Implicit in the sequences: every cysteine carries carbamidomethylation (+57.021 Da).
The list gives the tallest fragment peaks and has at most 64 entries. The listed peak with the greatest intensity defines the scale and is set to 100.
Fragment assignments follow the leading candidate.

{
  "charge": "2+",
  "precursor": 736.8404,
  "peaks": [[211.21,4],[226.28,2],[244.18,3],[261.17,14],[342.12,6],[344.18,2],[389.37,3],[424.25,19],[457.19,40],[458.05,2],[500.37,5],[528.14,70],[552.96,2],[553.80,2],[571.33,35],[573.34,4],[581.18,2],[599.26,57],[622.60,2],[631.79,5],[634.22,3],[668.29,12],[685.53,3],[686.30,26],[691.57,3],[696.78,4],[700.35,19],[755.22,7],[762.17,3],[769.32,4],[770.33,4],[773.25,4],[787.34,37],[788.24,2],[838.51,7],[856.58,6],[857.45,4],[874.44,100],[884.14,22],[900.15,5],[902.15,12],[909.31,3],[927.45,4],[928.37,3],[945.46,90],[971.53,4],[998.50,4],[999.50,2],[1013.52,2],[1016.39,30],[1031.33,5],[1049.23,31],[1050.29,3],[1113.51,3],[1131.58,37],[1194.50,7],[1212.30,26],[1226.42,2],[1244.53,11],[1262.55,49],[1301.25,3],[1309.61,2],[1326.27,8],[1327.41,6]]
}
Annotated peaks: b2 = 211.21; y2-17 = 244.18; y2 = 261.17; b3 = 342.12; y3 = 424.25; b4 = 457.19; b4 isotope = 458.05; b5 = 528.14; y4 = 571.33; b6-18 = 581.18; b6 = 599.26; y11^2 = 631.79; b7-18 = 668.29; b7 = 686.30; y5 = 700.35; b8-18 = 755.22; y6-18 = 769.32; b8 = 773.25; y6 = 787.34; y6 isotope = 788.24; y7 = 874.44; b9-18 = 884.14; b9 = 902.15; y8-18 = 927.45; y8 = 945.46; y9-18 = 998.50; y9 = 1016.39; b10-18 = 1031.33; b10 = 1049.23; b10 isotope = 1050.29; y10-18 = 1113.51; y10 = 1131.58; b11-18 = 1194.50; b11 = 1212.30; y11-18 = 1244.53; y11 = 1262.55; b12-17 = 1309.61
Candidate sequences:
1. (+26)-LAMDAASSEFYNK 0.90
Precursor neutral mass: 1471.666 Da
Residues whose order the peaks leave open: L1-A2, N12-K13

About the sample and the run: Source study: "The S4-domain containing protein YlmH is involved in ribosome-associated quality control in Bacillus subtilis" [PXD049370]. The sample material stems from Bacillus subtilis subsp. subtilis str. 168. Recorded for this sample: strain: 168; material: cells; medium: LB; extract: anti-FLAG affinity pull-down, in-gel tryptic digest. The digest was prepared with trypsin. The instrument used was Q Exactive Plus. Fragment masses are of low resolution, good to about 0.5 m/z.